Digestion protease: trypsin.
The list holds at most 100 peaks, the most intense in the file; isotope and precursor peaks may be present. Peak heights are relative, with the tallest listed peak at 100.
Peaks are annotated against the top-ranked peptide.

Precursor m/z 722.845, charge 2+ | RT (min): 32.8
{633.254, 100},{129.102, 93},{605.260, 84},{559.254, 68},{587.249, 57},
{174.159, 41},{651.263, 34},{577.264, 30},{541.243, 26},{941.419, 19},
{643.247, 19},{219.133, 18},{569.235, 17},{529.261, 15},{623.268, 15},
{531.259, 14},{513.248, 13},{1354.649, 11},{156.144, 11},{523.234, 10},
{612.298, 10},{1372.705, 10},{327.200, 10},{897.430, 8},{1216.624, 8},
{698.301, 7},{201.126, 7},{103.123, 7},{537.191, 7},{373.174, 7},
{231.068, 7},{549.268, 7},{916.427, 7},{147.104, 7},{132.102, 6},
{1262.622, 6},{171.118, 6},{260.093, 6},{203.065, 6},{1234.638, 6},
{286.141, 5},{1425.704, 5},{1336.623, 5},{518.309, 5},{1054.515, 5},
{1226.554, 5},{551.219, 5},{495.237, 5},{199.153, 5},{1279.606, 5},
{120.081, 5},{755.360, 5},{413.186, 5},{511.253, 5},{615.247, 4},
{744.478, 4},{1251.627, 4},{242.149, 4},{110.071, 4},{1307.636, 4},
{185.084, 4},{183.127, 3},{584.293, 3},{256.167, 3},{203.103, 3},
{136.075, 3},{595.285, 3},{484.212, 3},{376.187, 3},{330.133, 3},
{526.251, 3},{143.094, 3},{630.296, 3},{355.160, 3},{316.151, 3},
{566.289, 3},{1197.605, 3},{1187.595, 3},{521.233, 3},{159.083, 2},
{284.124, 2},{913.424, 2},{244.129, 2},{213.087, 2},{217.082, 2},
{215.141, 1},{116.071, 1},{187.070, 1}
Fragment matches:
ion	m/z
y_1	132.102
y_2	219.133
y_9	916.427
b_3	330.133
b_5	529.261
b_7	755.360
b_9	941.419
b_10	1054.515
b_12	1226.554
y_2-H2O	201.126
y_3-H2O	316.151
y_4-H2O	373.174
y_11-H2O²⁺	549.268
y_12-NH3	1197.605
b_5-H2O	511.253
b_12-NH3²⁺	605.260
a_2	203.065
a_9	913.424
PEG internal	284.124
LGD internal	286.141
APEG internal	355.160
PEGEL internal	526.251
Candidate peptides:
1) DDVKAPEGELGDSL | very strong, 99%
Mods: none
Chemical formula: C60H97N15O26
Theoretical neutral mass: 1443.6729 Da
Explained intensity: 22%
Bond coverage: 7 of 13
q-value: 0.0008
Specificity: one end was not made by the enzyme
Order not fixed by the main ion series: D1-V3, K4-A5, P6-E7, G8-E9, G11-D12